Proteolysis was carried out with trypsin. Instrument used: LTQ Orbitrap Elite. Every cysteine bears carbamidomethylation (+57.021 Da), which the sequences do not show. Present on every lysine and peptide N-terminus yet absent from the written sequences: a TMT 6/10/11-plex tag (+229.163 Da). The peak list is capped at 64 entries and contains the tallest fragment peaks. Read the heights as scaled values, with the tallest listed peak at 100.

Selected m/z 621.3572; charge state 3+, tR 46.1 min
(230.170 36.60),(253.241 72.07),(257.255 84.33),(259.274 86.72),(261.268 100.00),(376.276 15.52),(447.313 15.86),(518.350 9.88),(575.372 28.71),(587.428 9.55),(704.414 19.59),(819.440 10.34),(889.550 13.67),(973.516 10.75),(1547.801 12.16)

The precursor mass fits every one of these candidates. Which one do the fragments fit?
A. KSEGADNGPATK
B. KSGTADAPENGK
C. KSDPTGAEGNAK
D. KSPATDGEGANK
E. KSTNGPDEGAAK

Final answer: E, KSTNGPDEGAAK. Tally of matched b and y ions: 2 for A, 2 for B, 3 for C, 2 for D and 9 for E.

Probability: 99%
Fragment ions: [(230.17, "tag ion"), (376.28, "y1"), (447.31, "y2"), (518.35, "y3"), (575.37, "y4"), (587.43, "b1"), (704.41, "y5"), (819.44, "y6"), (889.55, "b4"), (973.52, "y8")]